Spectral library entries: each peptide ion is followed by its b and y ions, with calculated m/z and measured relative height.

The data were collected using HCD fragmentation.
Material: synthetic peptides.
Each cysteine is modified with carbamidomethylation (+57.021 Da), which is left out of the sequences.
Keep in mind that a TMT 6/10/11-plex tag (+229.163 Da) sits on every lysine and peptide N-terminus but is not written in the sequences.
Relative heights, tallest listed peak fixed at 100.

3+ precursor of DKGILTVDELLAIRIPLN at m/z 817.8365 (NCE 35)
1579.942; 3 y14
1466.858; 6 y13
1429.830; 3 b9
1365.810; 5 y12
1300.788; 3 b8
1266.742; 14 y11
1185.761; 2 b7
1160.224; 2 b17(2+)
1151.715; 14 y10
1086.692; 2 b6
1055.156; 11 b15(2+)
1054.156; 3 y17(2+)
1022.672; 11 y9
998.614; 11 b14(2+)
985.645; 6 b5
920.563; 3 b13(2+)
909.588; 25 y8
872.561; 7 b4
864.021; 15 b12(2+)
828.503; 24 b11(2+)
796.504; 31 y7
771.961; 52 b10(2+)
759.477; 4 b3
725.467; 12 y6
715.419; 97 b9(2+)
650.897; 100 b8(2+)
612.383; 10 y5
593.384; 17 b7(2+)
543.850; 57 b6(2+)
493.326; 47 b5(2+)
456.282; 4 y4
436.784; 44 b4(2+)
380.242; 14 b3(2+)
351.731; 4 b2(2+)
345.197; 11 b1
343.198; 16 y3
246.145; 3 y2
133.061; 5 y1

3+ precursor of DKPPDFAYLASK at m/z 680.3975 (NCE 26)
1337.730; 2 y10
1229.693; 2 b7
1158.656; 1 b6
1028.598; 30 y7
1011.588; 2 b5
881.529; 5 y6
847.998; 8 y11(2+)
832.458; 3 b11(2+)
810.492; 12 y5
788.942; 15 b10(2+)
753.424; 30 b9(2+)
702.455; 2 b2
696.882; 36 b8(2+)
669.369; 4 y10(2+)
647.429; 19 y4
615.350; 24 b7(2+)
579.832; 10 b6(2+)
534.345; 37 y3
506.297; 100 b5(2+)
463.308; 20 y2
405.750; 1 y5(2+)
400.258; 2 b3(2+)
376.276; 7 y1
351.731; 7 b2(2+)
345.197; 7 b1

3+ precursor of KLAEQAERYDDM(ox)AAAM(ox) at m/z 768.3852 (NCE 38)
1228.730; 5 b7
1034.033; 9 b14(2+)
998.514; 7 b13(2+)
962.996; 11 b12(2+)
900.592; 6 b4
889.478; 86 b11(2+)
831.964; 22 b10(2+)
774.451; 4 b9(2+)
700.512; 5 b2
692.919; 9 b8(2+)
614.869; 16 b7(2+)
587.428; 12 b1
550.347; 14 b6(2+)
514.829; 19 b5(2+)
450.800; 19 b4(2+)
386.278; 14 b3(2+)
350.760; 12 b2(2+)
308.127; 5 y3
294.218; 11 b1(2+)
237.090; 43 y2
166.053; 100 y1

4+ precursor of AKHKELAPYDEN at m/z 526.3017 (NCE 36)
921.048; 4 b10(2+)
733.477; 12 b7(2+)
697.958; 6 b6(2+)
657.382; 16 b11(3+)
641.416; 5 b5(2+)
614.368; 100 b10(3+)
576.895; 1 b4(2+)
576.025; 13 b9(3+)
521.671; 11 b8(3+)
489.320; 96 b7(3+)
465.641; 33 b6(3+)
427.946; 21 b5(3+)
398.266; 1 b3(2+)
384.932; 3 b4(3+)
329.736; 1 b2(2+)
133.061; 28 y1

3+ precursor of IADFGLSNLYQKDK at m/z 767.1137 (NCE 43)
1323.715; 2 b10
1252.767; 2 y6
1160.651; 4 b9
1139.682; 7 y5
1047.567; 14 b8
979.043; 2 y13(2+)
976.619; 6 y4
962.533; 3 b13(2+)
943.525; 1 y12(2+)
933.524; 8 b7
886.011; 4 y11(2+)
848.561; 9 y3
846.492; 13 b6
812.477; 3 y10(2+)
783.966; 1 y9(2+)
733.408; 40 b5
727.424; 4 y8(2+)
683.908; 3 y7(2+)
676.387; 14 b4
626.887; 4 y6(2+)
570.345; 6 y5(2+)
529.318; 90 b3
491.303; 22 y2
488.813; 5 y4(2+)
424.784; 4 y3(2+)
414.291; 26 b2
376.276; 100 y1
343.254; 64 b1

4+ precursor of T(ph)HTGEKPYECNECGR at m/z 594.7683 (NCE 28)
1184.446; 21 y9
1087.393; 7 y8
924.330; 21 y7
914.911; 9 y13(2+)
864.388; 38 y12(2+)
835.877; 5 y11(2+)
835.355; 5 b5
795.287; 39 y6
791.389; 13 b9(2+)
771.356; 18 y10(2+)
726.868; 7 b8(2+)
662.301; 9 b12(3+)
635.257; 36 y5
619.286; 9 b11(3+)
610.277; 12 y13(3+)
596.810; 100 b6(2+)
592.727; 53 y9(2+)
581.272; 20 b10(3+)
548.243; 11 b2
527.929; 51 b9(3+)
521.214; 23 y4
484.914; 14 b8(3+)
430.560; 13 b7(3+)
418.181; 18 b5(2+)
411.184; 5 b1
398.209; 43 b6(3+)
398.147; 9 y6(2+)
353.660; 7 b4(2+)
325.149; 22 b3(2+)
274.625; 13 b2(2+)
232.140; 7 y2
175.119; 9 y1

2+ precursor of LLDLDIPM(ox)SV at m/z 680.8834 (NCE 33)
912.560; 47 b6
799.476; 100 b5
684.449; 4 b4
571.365; 14 b3
456.338; 5 b2
449.206; 78 y4
352.154; 8 y3
343.254; 6 b1
205.118; 12 y2
118.086; 2 y1

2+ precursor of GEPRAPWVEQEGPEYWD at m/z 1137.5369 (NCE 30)
1858.839; 5 y15
1565.791; 7 b12
1508.770; 13 b11
1379.727; 8 b10
1251.668; 9 b9
1122.626; 8 b8
1071.018; 33 b16(2+)
977.978; 72 b15(2+)
896.447; 100 b14(2+)
831.925; 7 b13(2+)
783.399; 23 b12(2+)
766.304; 9 y6
754.888; 30 b11(2+)
740.425; 9 b5
709.283; 11 y5
690.367; 9 b10(2+)
669.388; 6 b4
626.338; 11 b9(2+)
483.187; 5 y3
416.234; 51 b2
320.124; 6 y2

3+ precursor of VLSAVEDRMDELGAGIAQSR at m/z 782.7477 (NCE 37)
1247.605; 10 y12
1116.564; 14 y11
1086.562; 13 b19(2+)
1043.046; 7 b18(2+)
1009.502; 47 y19(2+)
1001.537; 59 y10
979.017; 18 b17(2+)
952.960; 34 y18(2+)
943.530; 44 b7
909.444; 5 y17(2+)
886.956; 76 b15(2+)
873.926; 9 y16(2+)
872.495; 41 y9
858.445; 19 b14(2+)
828.503; 37 b6
822.927; 21 b13(2+)
794.416; 9 b12(2+)
759.870; 87 y14(2+)
759.411; 54 y8
737.874; 36 b11(2+)
702.357; 100 y13(2+)
699.460; 43 b5
673.353; 100 b10(2+)
631.352; 22 y6
615.839; 6 b9(2+)
600.392; 38 b4
574.331; 5 y5
550.319; 21 b8(2+)
529.355; 18 b3
461.247; 18 y4
442.323; 26 b2
390.210; 8 y3
329.239; 59 b1
262.151; 8 y2
175.119; 42 y1

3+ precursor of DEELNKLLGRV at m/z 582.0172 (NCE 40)
830.409; 10 b5
735.932; 31 b9(2+)
716.366; 18 b4
707.421; 17 b8(2+)
700.427; 18 y10(2+)
650.879; 66 b7(2+)
635.906; 10 y9(2+)
603.282; 59 b3
594.337; 100 b6(2+)
571.385; 17 y8(2+)
557.377; 13 y5
474.240; 33 b2
444.293; 12 y4
345.197; 39 b1
331.209; 15 y3
274.187; 6 y2
118.086; 10 y1

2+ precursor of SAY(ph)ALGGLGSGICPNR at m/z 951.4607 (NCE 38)
1727.802; 11 b15
1585.719; 15 y15
1514.682; 13 y14
1356.676; 9 b12
1271.652; 40 y13
1200.615; 44 y12
1099.539; 10 b9
1087.531; 100 y11
1042.517; 25 b8
1030.510; 32 y10
973.488; 18 y9
929.433; 42 b7
872.412; 28 b6
860.404; 49 y8
815.390; 49 b5
803.383; 18 y7
716.351; 27 y6
702.306; 65 b4
659.329; 7 y5
631.269; 70 b3
546.245; 48 y4
388.239; 71 b2
386.215; 74 y3
317.202; 90 b1
175.119; 68 y1

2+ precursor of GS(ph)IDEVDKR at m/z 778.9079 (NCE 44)
1103.626; 3 y7
875.515; 13 y5
746.472; 5 y4
647.404; 5 y3
532.377; 100 y2
287.192; 19 b1
175.119; 25 y1

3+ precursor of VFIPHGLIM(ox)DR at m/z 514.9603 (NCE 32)
954.483; 4 y8
857.430; 9 y7
823.503; 1 b5
720.371; 34 y6
686.444; 4 b4
684.881; 2 b10(2+)
663.349; 6 y5
589.391; 100 b3
553.850; 3 b8(2+)
550.265; 7 y4
497.308; 11 b7(2+)
477.745; 6 y8(2+)
476.307; 45 b2
440.766; 25 b6(2+)
437.181; 2 y3
429.219; 6 y7(2+)
412.255; 17 b5(2+)
329.239; 8 b1
290.146; 2 y2
175.119; 15 y1

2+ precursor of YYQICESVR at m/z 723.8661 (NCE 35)
1173.545; 15 b7
1086.513; 17 b6
1054.499; 48 y8
957.470; 19 b5
891.435; 20 y7
797.440; 56 b4
763.377; 19 y6
684.355; 98 b3
650.293; 20 y5
556.297; 36 b2
490.262; 16 y4
393.234; 62 b1
361.219; 45 y3
274.187; 11 y2
175.119; 100 y1